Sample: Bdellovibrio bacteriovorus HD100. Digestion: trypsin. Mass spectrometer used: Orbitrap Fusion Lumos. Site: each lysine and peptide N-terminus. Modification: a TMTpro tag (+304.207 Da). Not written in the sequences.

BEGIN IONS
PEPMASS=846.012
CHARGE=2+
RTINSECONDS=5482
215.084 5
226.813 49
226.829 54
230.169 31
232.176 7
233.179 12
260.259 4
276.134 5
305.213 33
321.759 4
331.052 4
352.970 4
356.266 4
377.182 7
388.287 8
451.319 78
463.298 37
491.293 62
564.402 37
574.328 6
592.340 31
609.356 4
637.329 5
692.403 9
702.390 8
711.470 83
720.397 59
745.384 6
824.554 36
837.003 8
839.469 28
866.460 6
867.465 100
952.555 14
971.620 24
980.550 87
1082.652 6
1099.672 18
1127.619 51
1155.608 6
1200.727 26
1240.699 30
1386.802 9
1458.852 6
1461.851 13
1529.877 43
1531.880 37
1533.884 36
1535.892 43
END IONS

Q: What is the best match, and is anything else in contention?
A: WTQFIFLK (secure, 99%)

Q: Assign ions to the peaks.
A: 276.13 [internal QF]; 305.21 [cleaved tag]; 377.18 [internal TQF]; 451.32 [y1]; 463.30 [a1]; 491.29 [b1]; 564.40 [y2]; 574.33 [b2-H2O]; 592.34 [b2]; 692.40 [a3]; 702.39 [b3-H2O]; 711.47 [y3]; 720.40 [b3]; 824.55 [y4]; 837.00 [precursor-H2O 2+]; 839.47 [a4]; 867.47 [b4]; 952.56 [a5]; 971.62 [y5]; 980.55 [b5]; 1082.65 [y6-NH3]; 1099.67 [y6]; 1127.62 [b6]; 1200.73 [y7]; 1240.70 [b7]

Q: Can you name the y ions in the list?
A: y1, y2, y3, y4, y5, y6 and y7.

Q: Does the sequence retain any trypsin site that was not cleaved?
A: Missed cleavages: none.

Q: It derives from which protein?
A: Leucine--tRNA ligase (leuS, Q6MQU3), residues 134 to 141.